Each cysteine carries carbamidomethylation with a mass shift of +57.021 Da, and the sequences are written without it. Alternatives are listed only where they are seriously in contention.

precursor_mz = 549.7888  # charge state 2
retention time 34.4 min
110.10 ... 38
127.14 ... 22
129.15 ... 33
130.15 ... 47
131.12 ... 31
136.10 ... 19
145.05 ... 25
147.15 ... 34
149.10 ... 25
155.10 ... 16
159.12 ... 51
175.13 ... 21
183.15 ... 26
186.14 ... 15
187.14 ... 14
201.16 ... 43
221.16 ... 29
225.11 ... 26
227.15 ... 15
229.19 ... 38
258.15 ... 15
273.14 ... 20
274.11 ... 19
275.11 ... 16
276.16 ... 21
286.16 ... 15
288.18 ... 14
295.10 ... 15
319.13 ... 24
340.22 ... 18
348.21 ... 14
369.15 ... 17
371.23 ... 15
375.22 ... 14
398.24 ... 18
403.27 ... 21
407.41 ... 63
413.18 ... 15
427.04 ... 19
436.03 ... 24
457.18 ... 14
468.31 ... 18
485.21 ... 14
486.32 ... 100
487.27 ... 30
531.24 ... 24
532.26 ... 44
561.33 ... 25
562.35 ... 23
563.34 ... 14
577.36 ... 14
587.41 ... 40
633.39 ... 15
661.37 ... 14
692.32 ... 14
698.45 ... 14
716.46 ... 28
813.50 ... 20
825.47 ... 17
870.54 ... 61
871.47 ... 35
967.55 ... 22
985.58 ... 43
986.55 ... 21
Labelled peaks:
- 147.15: y1
- 276.16: y2
- 486.32: y4
- 587.41: y5
- 716.46: y6
- 813.50: y7
- 407.41: y7++
- 870.54: y8
- 436.03: y8++
- 985.58: y9
- 229.19: b2
- 286.16: b3
- 129.15: y1-H2O
- 130.15: y1-NH3
- 468.31: y4-H2O
- 698.45: y6-H2O
- 967.55: y9-H2O
- 692.32: b7-H2O
- 201.16: a2
- 258.15: a3 or y2-H2O
- 487.27: y4 M+1
- 871.47: y8 M+1
- 986.55: y9 M+1
Possible peptides:
1. LDGPETPLEK	99%
Modifications: none | Elemental formula: C48H79N11O18 | Precursor error: +2.4 ppm | Matched intensity: 48% | Bond coverage: 8 of 9 | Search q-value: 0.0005 | Protein match: Uncharacterized protein (Tb09.160.3800, Q38F25)

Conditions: The sample comes from Trypanosoma brucei. The protease here was trypsin. MS/MS on Orbitrap Fusion Lumos, fragmentation by HCD. Fragments were measured at unit resolution, so match them within 0.5 m/z.